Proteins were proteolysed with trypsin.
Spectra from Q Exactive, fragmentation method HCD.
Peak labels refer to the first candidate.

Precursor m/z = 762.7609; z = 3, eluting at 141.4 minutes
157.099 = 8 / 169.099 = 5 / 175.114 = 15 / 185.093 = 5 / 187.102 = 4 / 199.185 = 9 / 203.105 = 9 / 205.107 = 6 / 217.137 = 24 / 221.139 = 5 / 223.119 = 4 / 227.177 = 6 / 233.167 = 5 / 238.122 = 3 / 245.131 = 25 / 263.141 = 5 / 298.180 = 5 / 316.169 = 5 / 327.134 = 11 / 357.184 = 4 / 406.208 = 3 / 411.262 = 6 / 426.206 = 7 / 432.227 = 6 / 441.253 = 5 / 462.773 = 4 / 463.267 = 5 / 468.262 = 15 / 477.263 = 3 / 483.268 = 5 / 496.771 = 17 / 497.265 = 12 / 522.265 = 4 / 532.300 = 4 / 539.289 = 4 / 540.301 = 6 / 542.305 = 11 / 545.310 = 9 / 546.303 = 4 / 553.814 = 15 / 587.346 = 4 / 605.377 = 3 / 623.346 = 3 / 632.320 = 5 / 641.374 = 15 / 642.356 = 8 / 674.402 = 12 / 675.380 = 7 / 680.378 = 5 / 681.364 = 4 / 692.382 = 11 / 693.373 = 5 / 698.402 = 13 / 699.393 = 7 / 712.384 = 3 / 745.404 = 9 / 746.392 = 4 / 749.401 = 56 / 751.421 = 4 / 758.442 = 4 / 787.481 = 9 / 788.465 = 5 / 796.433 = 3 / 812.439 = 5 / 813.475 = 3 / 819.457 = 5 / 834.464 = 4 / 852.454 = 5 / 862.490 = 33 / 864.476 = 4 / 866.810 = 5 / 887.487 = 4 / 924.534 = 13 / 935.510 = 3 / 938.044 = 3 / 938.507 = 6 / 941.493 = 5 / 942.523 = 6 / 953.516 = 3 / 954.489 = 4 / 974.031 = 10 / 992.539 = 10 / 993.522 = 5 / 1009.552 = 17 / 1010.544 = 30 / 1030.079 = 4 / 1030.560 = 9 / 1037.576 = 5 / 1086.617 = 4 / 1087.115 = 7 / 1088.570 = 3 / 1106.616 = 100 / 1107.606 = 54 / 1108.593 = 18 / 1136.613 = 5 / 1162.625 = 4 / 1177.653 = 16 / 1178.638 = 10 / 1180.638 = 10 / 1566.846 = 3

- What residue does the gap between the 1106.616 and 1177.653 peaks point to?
  That is a gap of 71.037, so it matches alanine (A) (residue mass 71.037).

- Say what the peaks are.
  432.23: y3, 545.31: y4, 692.38: y5, 749.40: y6, 862.49: y7, 1009.55: y8, 1106.62: y9, 553.81: y9 2+, 1177.65: y10, 746.39: y14 2+, 938.51: y18 2+, 298.18: b3, 411.26: b4, 542.31: b5, 641.37: b6, 698.40: b7, 852.45: b9, 953.52: b10, 1010.54: b11, 1180.64: b13, 496.77: y8-NH3 2+, 864.48: y17-NH3 2+, 680.38: b7-H2O, 834.46: b9-H2O, 935.51: b10-H2O, 992.54: b11-H2O, 1162.63: b13-H2O, 157.10: int(VG), 169.10: int(AP), 217.14: int(PF-CO), 245.13: int(PF), 316.17: int(APF)

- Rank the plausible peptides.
  #1 TPVIMVGPGTGVAPFIGFIQER (confident, 99%)

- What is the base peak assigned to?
  That peak, m/z 1106.616, is y9: the last 9 residues (PFIGFIQER), charge 1+.

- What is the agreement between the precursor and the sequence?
  Referenced to the computed m/z of 762.7487, the error is +16.0 ppm.

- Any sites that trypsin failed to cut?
  Zero missed sites.